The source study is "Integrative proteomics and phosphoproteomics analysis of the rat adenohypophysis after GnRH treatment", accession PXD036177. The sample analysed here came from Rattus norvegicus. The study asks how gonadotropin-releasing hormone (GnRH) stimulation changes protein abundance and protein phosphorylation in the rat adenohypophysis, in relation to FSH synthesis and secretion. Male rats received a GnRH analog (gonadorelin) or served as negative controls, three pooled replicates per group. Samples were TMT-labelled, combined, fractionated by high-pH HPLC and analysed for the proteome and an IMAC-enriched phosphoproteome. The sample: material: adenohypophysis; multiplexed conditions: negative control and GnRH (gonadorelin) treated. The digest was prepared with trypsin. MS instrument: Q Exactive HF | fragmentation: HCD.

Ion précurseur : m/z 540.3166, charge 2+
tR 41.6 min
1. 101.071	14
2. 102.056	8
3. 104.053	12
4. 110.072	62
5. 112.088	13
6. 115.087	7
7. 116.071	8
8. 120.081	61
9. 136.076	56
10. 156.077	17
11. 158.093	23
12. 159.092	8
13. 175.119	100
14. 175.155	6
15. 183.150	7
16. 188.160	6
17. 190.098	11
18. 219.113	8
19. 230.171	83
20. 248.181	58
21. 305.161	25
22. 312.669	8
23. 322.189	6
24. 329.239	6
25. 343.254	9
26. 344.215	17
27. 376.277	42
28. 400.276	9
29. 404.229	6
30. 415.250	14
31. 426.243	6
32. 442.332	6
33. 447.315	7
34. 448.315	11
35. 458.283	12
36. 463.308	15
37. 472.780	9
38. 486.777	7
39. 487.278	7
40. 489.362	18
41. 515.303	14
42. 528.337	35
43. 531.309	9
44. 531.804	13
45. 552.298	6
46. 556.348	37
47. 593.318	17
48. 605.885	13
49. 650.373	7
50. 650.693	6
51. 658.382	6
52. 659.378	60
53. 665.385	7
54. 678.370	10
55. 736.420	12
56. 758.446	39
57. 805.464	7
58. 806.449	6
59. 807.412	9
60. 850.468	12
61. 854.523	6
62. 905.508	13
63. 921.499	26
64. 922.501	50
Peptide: (tmt)-NALMVFR
Probability: 99%
PTMs: a TMT 6/10/11-plex tag on the N-terminus | Chemical formula: C46[13C]4H83N12[15N]O11S | Mass error: +2.4 ppm | Backbone bonds with an ion: 6 of 6 | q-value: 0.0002 | Protein match: Sphingomyelin phosphodiesterase 4 (Smpd4, A0A8I6B4V4) | Residues: 491-497 | Species: Rattus norvegicus | Measured neutral mass: 1078.619 Da | Residues whose order the peaks leave open: none
Interpreted peaks: 104.053 immonium M | 112.088 immonium R-NH3 | 120.081 immonium F | 158.093 y1-NH3 | 175.119 y1 | 230.171 intact tag | 305.161 y2-NH3 | 322.189 y2 | 344.215 b1 | 404.229 y3-NH3 | 415.250 b2 | 528.337 b3 | 531.309 p-H2O^2 | 531.804 p-NH3^2 | 552.298 y4 | 659.378 b4 | 665.385 y5 | 736.420 y6 | 758.446 b5 | 905.508 b6